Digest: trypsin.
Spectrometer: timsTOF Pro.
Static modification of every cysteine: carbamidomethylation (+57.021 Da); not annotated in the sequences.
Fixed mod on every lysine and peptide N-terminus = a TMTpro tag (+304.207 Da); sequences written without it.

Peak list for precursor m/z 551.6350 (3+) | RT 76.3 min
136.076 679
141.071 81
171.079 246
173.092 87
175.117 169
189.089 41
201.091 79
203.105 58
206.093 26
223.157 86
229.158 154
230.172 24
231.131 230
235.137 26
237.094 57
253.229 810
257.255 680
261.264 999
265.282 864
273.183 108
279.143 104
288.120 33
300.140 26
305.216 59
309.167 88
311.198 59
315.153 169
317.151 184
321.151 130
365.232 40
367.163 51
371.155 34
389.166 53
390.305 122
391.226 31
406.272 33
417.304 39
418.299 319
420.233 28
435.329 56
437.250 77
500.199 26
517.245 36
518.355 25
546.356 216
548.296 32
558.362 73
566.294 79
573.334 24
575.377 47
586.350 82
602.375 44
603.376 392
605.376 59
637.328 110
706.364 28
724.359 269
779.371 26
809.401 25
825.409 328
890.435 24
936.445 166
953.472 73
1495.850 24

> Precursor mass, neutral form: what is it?
With 1.00728 as the proton mass, (m/z − 1.00728) × 3 = 1651.883 Da.

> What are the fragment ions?
175.12 → y1 +R
437.25 → y3 +VY
566.29 → y4 +E
637.33 → y5 +A
724.36 → y6 +S
825.41 → y7 +T
953.47 → y8 +Q
418.30 → b1 +L
546.36 → b2 +Q
603.38 → b3 +G
321.15 → y2-NH3
936.45 → y8-NH3
517.25 → y9-NH3^2
586.35 → b3-NH3
390.31 → a1
518.36 → a2
575.38 → a3
288.12 → internal SAE
389.17 → internal TSAE
136.08 → Y immonium
305.22 → cleaved tag

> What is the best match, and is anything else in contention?
LQGPQTSAEVYR (99%)

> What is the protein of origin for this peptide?
Glycerol-3-phosphate dehydrogenase [NAD(+)] (H671_4g11985, A0A061I8K8), residues 224 to 235 (not unique: other genes encoding it, 2).

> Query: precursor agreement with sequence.
m/z (calc) = 551.6358; error = -1.4 ppm.

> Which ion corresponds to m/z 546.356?
The peak at m/z 546.356 comes from b2, that is, the first 2 residues (LQ), charge 1+.

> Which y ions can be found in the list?
y1, y3, y4, y5, y6, y7 and y8.